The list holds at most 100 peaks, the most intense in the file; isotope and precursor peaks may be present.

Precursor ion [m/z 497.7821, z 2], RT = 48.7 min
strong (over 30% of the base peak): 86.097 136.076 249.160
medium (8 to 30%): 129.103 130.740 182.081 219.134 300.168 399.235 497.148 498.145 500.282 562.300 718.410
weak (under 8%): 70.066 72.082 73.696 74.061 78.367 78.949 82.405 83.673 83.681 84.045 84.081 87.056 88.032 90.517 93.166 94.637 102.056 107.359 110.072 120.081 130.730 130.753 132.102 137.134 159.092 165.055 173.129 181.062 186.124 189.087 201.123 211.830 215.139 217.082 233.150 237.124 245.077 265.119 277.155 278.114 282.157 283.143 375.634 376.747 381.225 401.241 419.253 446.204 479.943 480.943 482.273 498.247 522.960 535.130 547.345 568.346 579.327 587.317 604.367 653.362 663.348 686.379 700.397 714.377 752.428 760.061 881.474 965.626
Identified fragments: 132.102 y1 +I, 219.134 y2 +S, 419.253 y4 +VT, 547.345 y5 +K, 604.367 y6 +G, 718.410 y7 +N, 881.474 y8 +Y, 277.155 b2 +IY, 201.123 y2-H2O, 401.241 y4-H2O, 700.397 y7-H2O, 249.160 a2, 186.124 internal GK, 189.087 internal TS, 278.114 internal YN, 300.168 internal NGK, 399.235 internal NGKV, 72.082 immonium V, 74.061 immonium T, 84.081 immonium K-NH3, 86.097 immonium L/I, 87.056 immonium N, 136.076 immonium Y
Proposed peptides: {"IYNGKVTSI": "very strong, 99%"}
Elemental formula: C45H75N11O14
Theoretical neutral mass: 993.5495 Da
Precursor error: +0.2 ppm
Share of listed intensity explained: 62%
Cleavages seen: 7 of 8
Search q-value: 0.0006
Protein: ATP-dependent RNA helicase DHX8 (DHX8, Q14562)
Location: 267-275
Taxon: Homo sapiens
Precursor neutral mass: 993.550 Da
Order not shown by the fragments: V6-T7

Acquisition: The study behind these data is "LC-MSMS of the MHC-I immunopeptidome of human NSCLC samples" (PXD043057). Sample species: Homo sapiens. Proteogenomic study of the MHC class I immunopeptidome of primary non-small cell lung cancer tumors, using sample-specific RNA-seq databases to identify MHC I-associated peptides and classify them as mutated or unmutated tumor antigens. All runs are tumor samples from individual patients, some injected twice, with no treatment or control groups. Sample details: material: lung tumor tissue; clinical group: non-small cell lung carcinoma; extract: MHC class I immunoprecipitation (W6/32), eluted peptides. No protease digestion was performed before the peptides were measured. Which instrument? orbitrap.